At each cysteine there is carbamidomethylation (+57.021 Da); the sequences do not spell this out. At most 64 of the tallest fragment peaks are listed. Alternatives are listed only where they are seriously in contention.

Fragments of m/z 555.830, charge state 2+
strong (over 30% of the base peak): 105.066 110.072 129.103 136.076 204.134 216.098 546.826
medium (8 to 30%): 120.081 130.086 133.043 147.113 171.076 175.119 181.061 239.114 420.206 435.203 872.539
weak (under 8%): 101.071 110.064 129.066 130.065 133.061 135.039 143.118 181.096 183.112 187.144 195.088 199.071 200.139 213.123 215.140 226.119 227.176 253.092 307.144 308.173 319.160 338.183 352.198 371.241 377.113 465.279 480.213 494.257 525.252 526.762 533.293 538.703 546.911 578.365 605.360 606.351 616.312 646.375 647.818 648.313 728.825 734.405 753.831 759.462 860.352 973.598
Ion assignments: imm(H) at 110.07, y1-H2O at 129.10, y1-NH3 at 130.09, y1 at 147.11, int. TI-CO at 187.14, y2 at 204.13, int. TI at 215.14, int. II at 227.18, b2 at 239.11, y3 at 319.16, b3 at 352.20, y4 at 420.21, b4 at 465.28, y5 at 533.29, parent-H2O(2+) at 546.83, b5 at 578.37, y6 at 646.38, y7 at 759.46, y8 at 872.54, y9 at 973.60
Best hit: HTIILLTDGK
Confidence in the match: almost certain, 99%
Modifications: none | Elemental formula: C50H87N13O15 | Calculated mass: 1109.6445 Da | Bonds covered: 9 of 9 | Precursor neutral mass: 1109.645 Da | Residues whose order the peaks leave open: none

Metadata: Origin (species): Mus musculus. Sample details: material: cerebrospinal fluid; time: adult. Proteolytic enzyme: trypsin. Tandem mass spectra were obtained on Q Exactive by means of HCD fragmentation.